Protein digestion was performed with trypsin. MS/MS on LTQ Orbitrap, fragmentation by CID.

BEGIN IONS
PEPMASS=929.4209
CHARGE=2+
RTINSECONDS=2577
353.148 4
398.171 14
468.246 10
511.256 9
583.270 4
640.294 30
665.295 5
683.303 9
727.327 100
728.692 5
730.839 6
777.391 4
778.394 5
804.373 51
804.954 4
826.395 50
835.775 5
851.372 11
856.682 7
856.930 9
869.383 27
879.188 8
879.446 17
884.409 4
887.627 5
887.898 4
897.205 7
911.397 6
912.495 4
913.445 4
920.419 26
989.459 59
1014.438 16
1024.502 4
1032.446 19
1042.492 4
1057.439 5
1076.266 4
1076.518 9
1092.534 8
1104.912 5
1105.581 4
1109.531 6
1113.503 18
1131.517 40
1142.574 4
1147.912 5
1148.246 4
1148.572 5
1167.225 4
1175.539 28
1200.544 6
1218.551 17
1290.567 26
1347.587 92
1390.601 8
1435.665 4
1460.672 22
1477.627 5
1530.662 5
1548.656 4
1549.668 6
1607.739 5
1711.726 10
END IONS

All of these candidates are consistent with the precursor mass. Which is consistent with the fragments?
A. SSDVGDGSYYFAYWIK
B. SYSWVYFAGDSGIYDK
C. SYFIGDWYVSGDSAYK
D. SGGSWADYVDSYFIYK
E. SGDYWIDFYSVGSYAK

C, which is SYFIGDWYVSGDSAYK. Matches among the b and y ions: 1 for A, 3 for B, 24 for C, 2 for D and 6 for E.

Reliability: secure
Marked peaks:
b3	398.171
y4	468.246
b4	511.256
y5	583.270
y6	640.294
b6-H2O	665.295
b6	683.303
y7	727.327
y13^2	730.839
y14^2	804.373
y8	826.395
b7-H2O	851.372
b7	869.383
p-H2O^2	920.419
y9	989.459
b8-H2O	1014.438
b8	1032.446
b9-H2O	1113.503
b9	1131.517
y10	1175.539
b10-H2O	1200.544
b10	1218.551
y11	1290.567
y12	1347.587
b12	1390.601
y13	1460.672
b13	1477.627
b14-H2O	1530.662
b14	1548.656
b14 iso1	1549.668
y14	1607.739
b15	1711.726